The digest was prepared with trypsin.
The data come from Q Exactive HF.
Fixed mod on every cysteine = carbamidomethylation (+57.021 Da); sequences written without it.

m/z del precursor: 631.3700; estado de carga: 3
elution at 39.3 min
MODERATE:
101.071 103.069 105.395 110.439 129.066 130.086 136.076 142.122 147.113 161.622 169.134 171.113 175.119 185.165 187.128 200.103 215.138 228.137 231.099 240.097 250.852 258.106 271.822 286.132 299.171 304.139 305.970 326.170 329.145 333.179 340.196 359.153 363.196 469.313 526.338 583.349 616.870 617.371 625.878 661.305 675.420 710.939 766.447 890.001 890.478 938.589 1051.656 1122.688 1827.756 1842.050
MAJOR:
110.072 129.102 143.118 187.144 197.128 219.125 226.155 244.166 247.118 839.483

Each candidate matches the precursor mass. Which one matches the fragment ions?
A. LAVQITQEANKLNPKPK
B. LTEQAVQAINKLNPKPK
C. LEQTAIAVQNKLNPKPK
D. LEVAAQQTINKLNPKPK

B, which is LTEQAVQAINKLNPKPK. Counting the matched b and y ions gives 6 for A, 14 for B, 8 for C and 8 for D.

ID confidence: 99%
Assigned peaks: y2 244.166, a2 187.144, y1-H2O 129.102, y2-H2O 226.155, y15++ 839.483, b2-H2O 197.128, y4 469.313, y10 1122.688, y13++ 710.939, y11-NH3++ 617.371, b2 215.138, y1-NH3 130.086, y14-NH3++ 766.447, y12++ 675.420, y11++ 625.878, y9 1051.656, y1 147.113, int QAV 299.171, Imm-Q 101.071, y16++ 890.001, y5 583.349, b3-H2O 326.170, y8 938.589, int EQA 329.145, int TEQ 359.153, int NPK 340.196, y9++ 526.338